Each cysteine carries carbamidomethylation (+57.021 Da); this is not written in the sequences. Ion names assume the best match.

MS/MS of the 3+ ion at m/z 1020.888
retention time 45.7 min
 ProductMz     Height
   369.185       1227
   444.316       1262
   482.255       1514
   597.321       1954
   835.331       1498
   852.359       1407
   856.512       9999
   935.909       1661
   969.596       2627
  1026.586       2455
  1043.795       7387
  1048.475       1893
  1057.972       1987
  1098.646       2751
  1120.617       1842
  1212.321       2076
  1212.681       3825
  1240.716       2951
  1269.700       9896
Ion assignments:
444.316: y4
856.512: y8
969.596: y9 +I
1098.646: y10 +E
1212.681: y11 +N
1269.700: y12 +G
1026.586: b10
1240.716: b12 +IT
482.255: b5-H2O
597.321: int. PDSIAI
Interpretation: LGDITIVKDAITPGSYFGNEIPDSIAIIK
Estimated confidence: probable, 90%
Modified residues: none
Molecular formula: C140H226N32O44
Calculated monoisotopic mass: 3059.6431 Da
Share of listed intensity explained: 65%
Bond coverage: 8 of 28
Species: Arabidopsis thaliana
Neutral mass: 3059.642 Da
Order taken from the database: L1-A10, I11-T12, P13-F17, P22-I25, A26-K29

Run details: Taxon: Arabidopsis thaliana. Experimental condition: material: rosette leaf, StrepTactin affinity eluate. Cleavage enzyme: trypsin. The peptides were measured on Q Exactive.